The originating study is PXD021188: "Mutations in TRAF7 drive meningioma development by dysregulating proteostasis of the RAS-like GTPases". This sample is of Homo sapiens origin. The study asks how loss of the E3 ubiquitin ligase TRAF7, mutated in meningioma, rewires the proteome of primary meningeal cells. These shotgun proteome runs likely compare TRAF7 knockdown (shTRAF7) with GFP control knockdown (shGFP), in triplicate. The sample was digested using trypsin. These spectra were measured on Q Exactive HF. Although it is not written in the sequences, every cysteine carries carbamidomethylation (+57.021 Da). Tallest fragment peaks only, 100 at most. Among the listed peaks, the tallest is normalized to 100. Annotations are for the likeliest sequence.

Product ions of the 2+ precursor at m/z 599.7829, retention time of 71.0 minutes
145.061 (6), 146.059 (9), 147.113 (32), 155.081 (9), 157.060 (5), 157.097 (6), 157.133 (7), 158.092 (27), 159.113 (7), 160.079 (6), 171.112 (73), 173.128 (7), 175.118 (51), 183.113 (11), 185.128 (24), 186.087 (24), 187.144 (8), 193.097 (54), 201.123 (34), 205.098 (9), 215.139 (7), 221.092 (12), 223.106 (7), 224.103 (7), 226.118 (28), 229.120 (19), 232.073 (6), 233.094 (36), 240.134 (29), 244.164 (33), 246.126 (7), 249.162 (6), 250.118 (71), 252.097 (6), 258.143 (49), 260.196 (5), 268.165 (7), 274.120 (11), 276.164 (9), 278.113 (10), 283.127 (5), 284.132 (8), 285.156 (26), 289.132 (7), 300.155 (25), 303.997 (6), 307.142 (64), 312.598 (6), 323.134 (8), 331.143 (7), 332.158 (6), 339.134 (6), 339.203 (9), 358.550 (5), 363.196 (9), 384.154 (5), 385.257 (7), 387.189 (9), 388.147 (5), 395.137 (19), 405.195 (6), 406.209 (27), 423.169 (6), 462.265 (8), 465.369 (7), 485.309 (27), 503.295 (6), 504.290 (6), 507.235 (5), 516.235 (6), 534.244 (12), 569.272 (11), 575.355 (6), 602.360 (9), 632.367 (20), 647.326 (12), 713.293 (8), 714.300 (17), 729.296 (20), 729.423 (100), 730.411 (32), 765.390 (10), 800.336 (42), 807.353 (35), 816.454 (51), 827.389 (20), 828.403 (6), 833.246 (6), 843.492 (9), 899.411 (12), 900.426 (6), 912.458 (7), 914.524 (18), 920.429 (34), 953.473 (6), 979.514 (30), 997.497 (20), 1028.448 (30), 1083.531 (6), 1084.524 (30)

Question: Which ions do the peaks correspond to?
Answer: y1 = 147.113 | y2 = 307.142 | y3 = 406.209 | y4 = 569.272 | y5 = 729.296 | y6 = 800.336 | y7 = 899.411 | y8 = 1028.448 | b2 = 171.112 | b3 = 300.155 | y2-H2O = 289.132

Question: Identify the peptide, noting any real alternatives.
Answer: AVEVACYVCK (confident)